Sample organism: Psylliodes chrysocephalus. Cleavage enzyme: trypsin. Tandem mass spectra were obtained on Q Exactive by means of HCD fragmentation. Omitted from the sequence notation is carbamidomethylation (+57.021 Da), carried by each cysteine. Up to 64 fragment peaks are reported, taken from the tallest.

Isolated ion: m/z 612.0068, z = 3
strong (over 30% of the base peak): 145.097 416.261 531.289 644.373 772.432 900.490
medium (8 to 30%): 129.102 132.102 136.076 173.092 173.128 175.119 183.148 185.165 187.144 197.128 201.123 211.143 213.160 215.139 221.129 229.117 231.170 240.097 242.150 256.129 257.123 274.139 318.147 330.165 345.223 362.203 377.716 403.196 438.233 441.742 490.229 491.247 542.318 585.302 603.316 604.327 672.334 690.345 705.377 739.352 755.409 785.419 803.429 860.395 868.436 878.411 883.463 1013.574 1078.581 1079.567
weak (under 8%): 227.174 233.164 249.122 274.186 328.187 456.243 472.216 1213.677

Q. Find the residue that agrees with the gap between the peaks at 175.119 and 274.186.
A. The gap amounts to 99.067; the matching residue is valine (V) at residue mass 99.068.

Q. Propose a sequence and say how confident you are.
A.
  TATFSISILQQIDAAVR 99%

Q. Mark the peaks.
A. [(145.10, "a2"), (173.09, "b2"), (173.13, "int. SI-CO"), (175.12, "y1"), (201.12, "int. SI"), (221.13, "int. TF-CO"), (227.17, "int. IL"), (229.12, "int. ID"), (242.15, "int. LQ"), (249.12, "int. TF"), (256.13, "b3-H2O"), (257.12, "int. QQ"), (274.14, "b3"), (274.19, "y2"), (345.22, "y3"), (377.72, "y7-H2O²⁺"), (403.20, "b4-H2O"), (416.26, "y4"), (441.74, "y8-H2O²⁺"), (490.23, "b5-H2O"), (531.29, "y5"), (603.32, "b6-H2O"), (644.37, "y6"), (690.35, "b7-H2O"), (755.41, "y7-NH3"), (772.43, "y7"), (803.43, "b8-H2O"), (883.46, "y8-NH3"), (900.49, "y8"), (1013.57, "y9")]